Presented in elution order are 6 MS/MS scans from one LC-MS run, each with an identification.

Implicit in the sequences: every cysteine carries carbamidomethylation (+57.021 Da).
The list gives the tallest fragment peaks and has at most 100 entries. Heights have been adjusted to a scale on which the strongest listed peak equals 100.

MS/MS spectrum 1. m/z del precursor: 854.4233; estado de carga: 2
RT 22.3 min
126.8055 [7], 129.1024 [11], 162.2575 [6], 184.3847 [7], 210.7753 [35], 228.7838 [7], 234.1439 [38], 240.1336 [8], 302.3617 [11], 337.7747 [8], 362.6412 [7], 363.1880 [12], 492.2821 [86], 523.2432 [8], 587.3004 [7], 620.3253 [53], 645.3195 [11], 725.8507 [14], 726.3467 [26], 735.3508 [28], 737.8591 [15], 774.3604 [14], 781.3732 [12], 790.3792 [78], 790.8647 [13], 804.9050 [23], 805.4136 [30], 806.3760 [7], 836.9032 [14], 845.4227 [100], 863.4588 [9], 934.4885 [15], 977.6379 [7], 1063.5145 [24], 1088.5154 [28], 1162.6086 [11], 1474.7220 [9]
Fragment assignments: y2 +SK = 234.1439, y3 +E = 363.1880, y6 +SGL = 620.3253, y7 +D = 735.3508, y8 +K = 863.4588, y9 +A = 934.4885, y10 +E = 1063.5145, y11 +V = 1162.6086, y14^2 +NSS = 725.8507, y15^2 +E = 790.3792, b6 = 645.3195, b7 +E = 774.3604, b10 +AKD = 1088.5154, b14 = 1474.7220, b14^2 = 737.8591, b15^2 +S = 781.3732, y1-18 = 129.1024, b2-18 = 240.1336, precursor-18^2 = 845.4227
Peptide: KENSSVEAKDSGLESK
Match confidence: secure, 99%
Lower-ranked matches: none
Share of listed intensity explained: 61%
Order not fixed by the main ion series: N3-S5, S11-L13

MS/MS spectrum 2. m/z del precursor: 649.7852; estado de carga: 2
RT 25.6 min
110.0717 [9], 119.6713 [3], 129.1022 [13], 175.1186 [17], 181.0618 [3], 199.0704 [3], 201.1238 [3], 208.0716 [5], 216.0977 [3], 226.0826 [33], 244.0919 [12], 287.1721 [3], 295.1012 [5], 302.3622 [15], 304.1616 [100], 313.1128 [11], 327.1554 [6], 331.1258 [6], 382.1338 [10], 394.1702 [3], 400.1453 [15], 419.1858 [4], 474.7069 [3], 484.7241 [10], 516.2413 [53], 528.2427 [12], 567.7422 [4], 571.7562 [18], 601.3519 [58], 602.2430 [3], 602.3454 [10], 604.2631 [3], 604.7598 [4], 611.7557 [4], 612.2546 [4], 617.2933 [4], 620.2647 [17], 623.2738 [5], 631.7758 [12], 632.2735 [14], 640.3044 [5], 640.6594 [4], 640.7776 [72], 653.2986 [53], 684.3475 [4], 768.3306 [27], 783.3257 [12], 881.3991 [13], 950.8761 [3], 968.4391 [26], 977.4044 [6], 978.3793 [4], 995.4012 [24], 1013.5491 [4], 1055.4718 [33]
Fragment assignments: y1 +R = 175.1186, y2 +E = 304.1616, y3 +D = 419.1858, y4 +P = 516.2413, y5 +H = 653.2986, y5^2 = 327.1554, y6 +D = 768.3306, y7 +L = 881.3991, y8 +S = 968.4391, y8^2 = 484.7241, y9 +S = 1055.4718, y9^2 = 528.2427, y10^2 +S = 571.7562, b2 +[Acetyl]-NS = 244.0919, b3 +S = 331.1258, b7 = 783.3257, b9 +PD = 995.4012, b2-18 = 226.0826, b3-18 = 313.1128, b4-18 = 400.1453, b9-18 = 977.4044, b9-17 = 978.3793, a2 = 216.0977, precursor-18^2 = 640.7776, SL internal = 201.1238, imm. H = 110.0717
Peptide: [Acetyl]-NSSSLDHPDER
Match confidence: secure, 99%
Lower-ranked matches: none
Share of listed intensity explained: 72%
Order not fixed by the main ion series: none

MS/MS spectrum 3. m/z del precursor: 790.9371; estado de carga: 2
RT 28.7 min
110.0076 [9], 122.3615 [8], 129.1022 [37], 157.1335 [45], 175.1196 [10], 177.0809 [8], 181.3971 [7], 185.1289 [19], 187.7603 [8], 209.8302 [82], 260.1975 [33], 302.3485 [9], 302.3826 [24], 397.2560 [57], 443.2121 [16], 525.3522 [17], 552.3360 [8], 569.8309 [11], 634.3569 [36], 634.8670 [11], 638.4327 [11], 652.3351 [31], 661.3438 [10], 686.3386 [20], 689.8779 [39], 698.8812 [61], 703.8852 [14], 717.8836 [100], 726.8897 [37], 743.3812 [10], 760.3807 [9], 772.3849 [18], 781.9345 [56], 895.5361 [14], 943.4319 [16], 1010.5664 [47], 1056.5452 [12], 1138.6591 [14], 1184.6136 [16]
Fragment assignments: y2 +LK = 260.1975, y3 +H = 397.2560, y4 +K = 525.3522, y5 +I = 638.4327, y7 +QE = 895.5361, y8 +D = 1010.5664, y9 +K = 1138.6591, y9^2 = 569.8309, y10^2 +E = 634.3569, y11^2 +E = 698.8812, b2 +AI = 185.1289, b4 +EE = 443.2121, b6 +KD = 686.3386, b8 +QE = 943.4319, b10 +IK = 1184.6136, b11^2 +H = 661.3438, b12^2 +L = 717.8836, y1-18 = 129.1022, y11-18^2 = 689.8779, b11-18^2 = 652.3351, a2 = 157.1335, precursor-18^2 = 781.9345
Peptide: AIEEKDQEIKHLK
Match confidence: secure, 99%
Lower-ranked matches: none
Share of listed intensity explained: 71%
Order not fixed by the main ion series: A1-I2, Q7-E8

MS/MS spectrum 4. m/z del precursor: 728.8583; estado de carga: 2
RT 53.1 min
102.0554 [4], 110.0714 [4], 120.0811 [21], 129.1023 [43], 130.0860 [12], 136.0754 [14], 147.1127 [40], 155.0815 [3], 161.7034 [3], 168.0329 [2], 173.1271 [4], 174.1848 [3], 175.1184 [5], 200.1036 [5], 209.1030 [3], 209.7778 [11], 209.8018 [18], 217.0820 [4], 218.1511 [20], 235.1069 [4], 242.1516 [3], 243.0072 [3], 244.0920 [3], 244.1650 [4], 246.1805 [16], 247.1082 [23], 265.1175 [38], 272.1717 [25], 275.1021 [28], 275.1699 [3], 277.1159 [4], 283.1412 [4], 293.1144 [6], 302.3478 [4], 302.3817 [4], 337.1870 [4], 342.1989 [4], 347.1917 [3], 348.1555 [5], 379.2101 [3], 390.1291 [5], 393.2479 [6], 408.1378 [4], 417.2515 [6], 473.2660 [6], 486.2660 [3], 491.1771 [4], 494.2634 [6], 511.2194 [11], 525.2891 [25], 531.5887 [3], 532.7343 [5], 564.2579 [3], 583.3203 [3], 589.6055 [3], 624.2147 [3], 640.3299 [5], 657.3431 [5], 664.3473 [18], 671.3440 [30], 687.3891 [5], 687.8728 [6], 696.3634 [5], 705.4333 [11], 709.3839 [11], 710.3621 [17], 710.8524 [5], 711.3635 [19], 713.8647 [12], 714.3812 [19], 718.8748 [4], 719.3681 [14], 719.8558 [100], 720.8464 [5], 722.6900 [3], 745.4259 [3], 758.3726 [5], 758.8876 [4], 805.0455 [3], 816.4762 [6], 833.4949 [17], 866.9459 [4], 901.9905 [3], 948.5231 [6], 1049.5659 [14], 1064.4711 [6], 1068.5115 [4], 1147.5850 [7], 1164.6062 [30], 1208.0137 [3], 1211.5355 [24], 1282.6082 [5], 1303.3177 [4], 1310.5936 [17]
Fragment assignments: y1 +K = 147.1127, y2 +V = 246.1805, y3 +F = 393.2479, y6 +GRV = 705.4333, y7 +Q = 833.4949, y7^2 = 417.2515, y8 +D = 948.5231, y9 +T = 1049.5659, y9^2 = 525.2891, y10 +D = 1164.6062, b2 +[Acetyl]-SY = 293.1144, b3 +D = 408.1378, b5 +TD = 624.2147, b9 = 1064.4711, b9^2 = 532.7343, b10 +F = 1211.5355, b11 +V = 1310.5936, y1-18 = 129.1023, y1-17 = 130.0860, y7-17 = 816.4762, y10-17 = 1147.5850, b2-18 = 275.1021, b3-18 = 390.1291, b4-18 = 491.1771, a1 = 102.0554, a2 = 265.1175, a11 = 1282.6082, precursor-18^2 = 719.8558, DT internal = 217.0820, DQ internal = 244.0920, imm. F = 120.0811, imm. Y = 136.0754
Peptide: [Acetyl]-SYDTDQGRVFVK
Match confidence: secure, 99%
Lower-ranked matches: none
Share of listed intensity explained: 55%
Order not fixed by the main ion series: S1-Y2, G7-V9

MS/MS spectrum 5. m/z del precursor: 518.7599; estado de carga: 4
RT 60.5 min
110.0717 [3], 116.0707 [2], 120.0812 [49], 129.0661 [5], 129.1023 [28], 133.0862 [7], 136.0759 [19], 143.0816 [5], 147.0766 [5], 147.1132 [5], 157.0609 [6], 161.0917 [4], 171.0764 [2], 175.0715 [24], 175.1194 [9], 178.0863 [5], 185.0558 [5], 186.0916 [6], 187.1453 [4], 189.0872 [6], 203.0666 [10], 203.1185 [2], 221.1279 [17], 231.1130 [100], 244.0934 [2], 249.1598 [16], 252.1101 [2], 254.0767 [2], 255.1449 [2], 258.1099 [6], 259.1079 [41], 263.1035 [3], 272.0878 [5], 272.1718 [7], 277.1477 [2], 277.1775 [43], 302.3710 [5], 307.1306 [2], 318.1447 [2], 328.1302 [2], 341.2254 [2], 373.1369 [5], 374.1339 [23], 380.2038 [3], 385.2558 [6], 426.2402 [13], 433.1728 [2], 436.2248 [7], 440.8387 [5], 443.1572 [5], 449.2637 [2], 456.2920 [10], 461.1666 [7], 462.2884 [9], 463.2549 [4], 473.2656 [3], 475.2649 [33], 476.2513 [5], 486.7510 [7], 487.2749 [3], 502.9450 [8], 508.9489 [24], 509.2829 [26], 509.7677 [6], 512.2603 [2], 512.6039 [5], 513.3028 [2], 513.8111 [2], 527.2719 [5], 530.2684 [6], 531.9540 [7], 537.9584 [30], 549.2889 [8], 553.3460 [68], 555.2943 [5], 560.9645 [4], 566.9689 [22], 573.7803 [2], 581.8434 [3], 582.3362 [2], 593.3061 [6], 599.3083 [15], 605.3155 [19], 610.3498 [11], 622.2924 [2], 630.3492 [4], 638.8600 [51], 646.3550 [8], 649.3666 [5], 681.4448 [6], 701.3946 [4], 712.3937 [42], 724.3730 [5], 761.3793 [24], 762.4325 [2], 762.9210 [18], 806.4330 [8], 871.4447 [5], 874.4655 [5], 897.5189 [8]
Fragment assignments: y1 +R = 175.1194, y2 +P = 272.1718, y3 +L = 385.2558, y4 +A = 456.2920, y5 +P = 553.3460, y5^2 = 277.1775, y6 +K = 681.4448, y6^2 = 341.2254, y8 +SE = 897.5189, y8^2 = 449.2637, y9^2 +K = 513.3028, y10^2 +H = 581.8434, y11^2 +G = 610.3498, y12^2 +G = 638.8600, y12^3 = 426.2402, y13^2 +F = 712.3937, y13^3 = 475.2649, y14^2 +T = 762.9210, y14^3 = 508.9489, y15^2 +S = 806.4330, y15^3 = 537.9584, y16^3 +S = 566.9689, y17^3 +D = 605.3155, b2 +[Gln->pyro-Glu]-QF = 259.1079, b3 +D = 374.1339, b4 +S = 461.1666, y2-17 = 255.1449, y12-17^2 = 630.3492, b4-18 = 443.1572, a2 = 231.1130, a4 = 433.1728, SS-28 internal = 147.0766, SS-18 internal = 157.0609, ST-28 internal = 161.0917, ST-18 internal = 171.0764, SS internal = 175.0715, DS-18 internal = 185.0558, ST internal = 189.0872, DS internal = 203.0666, GGH internal = 252.1101, FD internal = 263.1035, GGHK internal = 380.2038, imm. H = 110.0717, imm. F = 120.0812, y14^3 isotope = 509.2829
Peptide: [Gln->pyro-Glu]-QFDSSTFGGHKSEKPALPR
Match confidence: secure, 99%
Lower-ranked matches: none
Share of listed intensity explained: 69%
Order not fixed by the main ion series: Q1-F2, S12-E13

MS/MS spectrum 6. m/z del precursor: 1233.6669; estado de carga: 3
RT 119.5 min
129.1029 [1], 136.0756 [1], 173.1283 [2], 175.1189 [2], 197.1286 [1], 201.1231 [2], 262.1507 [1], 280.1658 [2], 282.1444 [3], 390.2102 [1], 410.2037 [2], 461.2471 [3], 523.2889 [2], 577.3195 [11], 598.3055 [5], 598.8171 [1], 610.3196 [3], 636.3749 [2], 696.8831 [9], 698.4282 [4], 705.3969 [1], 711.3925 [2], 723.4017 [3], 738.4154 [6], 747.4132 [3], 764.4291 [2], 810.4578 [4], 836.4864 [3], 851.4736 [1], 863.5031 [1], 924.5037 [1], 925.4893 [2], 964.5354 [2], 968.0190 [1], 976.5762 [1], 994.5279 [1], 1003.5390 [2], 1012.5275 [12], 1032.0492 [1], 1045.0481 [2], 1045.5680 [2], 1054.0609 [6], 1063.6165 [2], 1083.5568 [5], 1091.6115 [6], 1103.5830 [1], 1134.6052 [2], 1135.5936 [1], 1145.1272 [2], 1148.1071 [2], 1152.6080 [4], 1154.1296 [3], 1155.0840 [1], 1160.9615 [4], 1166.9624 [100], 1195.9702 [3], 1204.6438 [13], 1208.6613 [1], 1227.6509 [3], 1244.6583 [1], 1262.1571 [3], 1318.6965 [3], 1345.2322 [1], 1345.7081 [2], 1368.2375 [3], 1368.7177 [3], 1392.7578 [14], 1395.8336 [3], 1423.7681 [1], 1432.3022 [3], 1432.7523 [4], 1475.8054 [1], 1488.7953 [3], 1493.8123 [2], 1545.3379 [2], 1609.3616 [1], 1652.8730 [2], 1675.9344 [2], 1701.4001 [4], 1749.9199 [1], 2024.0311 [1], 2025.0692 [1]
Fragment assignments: y1 +R = 175.1189, y2 +S = 262.1507, y3 +Q = 390.2102, y4 +A = 461.2471, y5 +H = 598.3055, y6 +I = 711.3925, y7 +V = 810.4578, y8 +D = 925.4893, y9 +S = 1012.5275, y10 +A = 1083.5568, y11^2 +L = 598.8171, y13 +PV = 1392.7578, y13^2 = 696.8831, y14 +T = 1493.8123, y14^2 = 747.4132, y19 = 2024.0311, y21^2 +RD = 1148.1071, y22^2 +L = 1204.6438, y23^2 +D = 1262.1571, y24^2 +L = 1318.6965, y25^2 +V = 1368.2375, y27^2 +LQ = 1488.7953, y28^2 +L = 1545.3379, y30^2 +GA = 1609.3616, y31^2 +S = 1652.8730, y32^2 +P = 1701.4001, y32^3 = 1134.6052, y33^2 +P = 1749.9199, y33^3 = 1166.9624, y34^3 +S = 1195.9702, b2 +LS = 201.1231, b7 = 610.3196, b8 +L = 723.4017, b9 +L = 836.4864, b10 +Q = 964.5354, b11 +V = 1063.6165, b16 = 1675.9344, b21^2 = 1103.5830, b22^2 +T = 1154.1296, y14-18 = 1475.8054, y14-18^2 = 738.4154, y19-18^2 = 1003.5390, y26-17^2 = 1423.7681, b3-18 = 280.1658, b8-18 = 705.3969, b22-18^2 = 1145.1272, a2 = 173.1283, precursor-18^3 = 1227.6509, PV internal = 197.1286, SPP internal = 282.1444, PPSGA internal = 410.2037, PPSGAL internal = 523.2889
Peptide: LSPPSGALLQVLDLRDPQFSATPVLASDVIHAQSR
Match confidence: secure, 99%
Lower-ranked matches: none
Share of listed intensity explained: 77%
Order not fixed by the main ion series: G6-A7, R15-D16, P17-A21, P23-V24

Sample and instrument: Sample species: Homo sapiens. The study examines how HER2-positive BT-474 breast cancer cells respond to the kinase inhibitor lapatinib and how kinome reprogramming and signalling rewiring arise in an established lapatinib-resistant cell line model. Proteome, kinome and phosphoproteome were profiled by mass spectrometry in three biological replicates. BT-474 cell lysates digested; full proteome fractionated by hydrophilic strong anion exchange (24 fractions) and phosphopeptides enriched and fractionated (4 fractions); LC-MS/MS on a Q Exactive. Conditions of this sample: material: cultured breast cancer cells. Digestion was done with trypsin. Tandem mass spectra were obtained by HCD.